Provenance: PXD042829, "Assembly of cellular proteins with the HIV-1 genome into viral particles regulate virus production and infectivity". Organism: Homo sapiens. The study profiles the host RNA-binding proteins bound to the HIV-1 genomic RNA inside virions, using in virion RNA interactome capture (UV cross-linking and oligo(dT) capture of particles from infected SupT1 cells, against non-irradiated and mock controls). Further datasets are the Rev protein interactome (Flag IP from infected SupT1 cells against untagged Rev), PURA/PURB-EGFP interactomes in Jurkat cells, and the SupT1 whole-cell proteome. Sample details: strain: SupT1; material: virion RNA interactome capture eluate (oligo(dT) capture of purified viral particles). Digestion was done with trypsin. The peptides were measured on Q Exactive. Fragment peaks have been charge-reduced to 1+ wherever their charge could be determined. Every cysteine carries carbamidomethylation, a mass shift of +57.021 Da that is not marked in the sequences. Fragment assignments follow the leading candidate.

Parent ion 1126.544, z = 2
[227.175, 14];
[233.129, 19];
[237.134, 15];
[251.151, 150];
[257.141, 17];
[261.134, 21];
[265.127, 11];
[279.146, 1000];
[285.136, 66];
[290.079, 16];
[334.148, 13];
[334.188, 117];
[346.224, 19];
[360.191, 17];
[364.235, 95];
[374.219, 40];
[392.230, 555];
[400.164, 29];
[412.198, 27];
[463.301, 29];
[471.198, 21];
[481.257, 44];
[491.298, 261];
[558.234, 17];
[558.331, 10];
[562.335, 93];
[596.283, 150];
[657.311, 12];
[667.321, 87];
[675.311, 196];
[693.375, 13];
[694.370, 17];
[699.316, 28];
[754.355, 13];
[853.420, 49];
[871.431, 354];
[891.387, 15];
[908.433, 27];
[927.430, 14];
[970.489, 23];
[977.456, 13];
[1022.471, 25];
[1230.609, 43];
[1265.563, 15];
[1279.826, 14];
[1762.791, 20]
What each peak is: y6 (675.311), y8 (871.431), y11 (1230.609), b2 (279.146), b3 (392.230), b4 (491.298), b5 (562.335), b8 (908.433), b9 (1022.471), y8-H2O (853.420), b2-H2O (261.134), b3-H2O (374.219), b11-NH3 (1265.563), a2 (251.151), a3 (364.235), a4 (463.301), int. II (227.175), int. VH (237.134), int. HF-CO (257.141), int. HF (285.136), int. CE (290.079), int. PVH (334.188), int. PYV (360.191), int. HFD (400.164), int. HFDA (471.198), int. PVHF (481.257), int. PVHFD (596.283), int. PVHFDA (667.321), int. PYVPVH (693.375)
Suggested sequence: [Formyl]-HIIVACEGNPYVPVHFDASV 40%